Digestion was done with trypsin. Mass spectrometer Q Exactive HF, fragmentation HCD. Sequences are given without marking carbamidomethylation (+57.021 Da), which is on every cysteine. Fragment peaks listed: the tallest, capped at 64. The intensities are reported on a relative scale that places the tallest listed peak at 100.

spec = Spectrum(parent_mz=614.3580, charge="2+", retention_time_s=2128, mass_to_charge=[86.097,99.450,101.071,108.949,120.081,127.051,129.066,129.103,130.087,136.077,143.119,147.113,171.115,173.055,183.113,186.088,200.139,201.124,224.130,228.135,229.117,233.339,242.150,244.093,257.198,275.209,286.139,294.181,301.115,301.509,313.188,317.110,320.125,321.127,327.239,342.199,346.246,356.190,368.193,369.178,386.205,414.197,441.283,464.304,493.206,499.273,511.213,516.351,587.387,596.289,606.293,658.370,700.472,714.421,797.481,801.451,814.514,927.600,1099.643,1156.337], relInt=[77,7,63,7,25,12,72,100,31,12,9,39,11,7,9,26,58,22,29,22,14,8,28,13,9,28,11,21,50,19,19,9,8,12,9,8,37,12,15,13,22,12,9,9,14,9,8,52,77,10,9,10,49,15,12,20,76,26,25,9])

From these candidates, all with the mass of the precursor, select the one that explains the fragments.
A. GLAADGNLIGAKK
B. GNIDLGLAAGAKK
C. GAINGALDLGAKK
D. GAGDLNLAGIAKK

Chosen: D (GAGDLNLAGIAKK). Match counts for b and y ions: 7 for A, 3 for B, 8 for C and 14 for D.

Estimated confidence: almost certain, 99%
Fragment assignments: [(147.113, "y1 +K"), (275.209, "y2 +K"), (346.246, "y3 +A"), (516.351, "y5 +GI"), (587.387, "y6 +A"), (700.472, "y7 +L"), (814.514, "y8 +N"), (927.600, "y9 +L"), (464.304, "y9(2+)"), (1099.643, "y11 +GD"), (129.066, "b2 +GA"), (186.088, "b3 +G"), (301.115, "b4 +D"), (414.197, "b5 +L"), (129.103, "y1-H2O"), (130.087, "y1-NH3"), (257.198, "y2-H2O"), (511.213, "b6-NH3"), (101.071, "a2"), (386.205, "a5"), (143.119, "int(GI-CO)"), (171.115, "int(GI)"), (173.055, "int(GD)"), (200.139, "int(AK)"), (201.124, "int(DL-CO)"), (228.135, "int(LN)"), (229.117, "int(DL)"), (242.150, "int(LAG)"), (244.093, "int(AGD)"), (286.139, "int(GDL)"), (313.188, "int(AGIA)"), (86.097, "imm(L/I)")]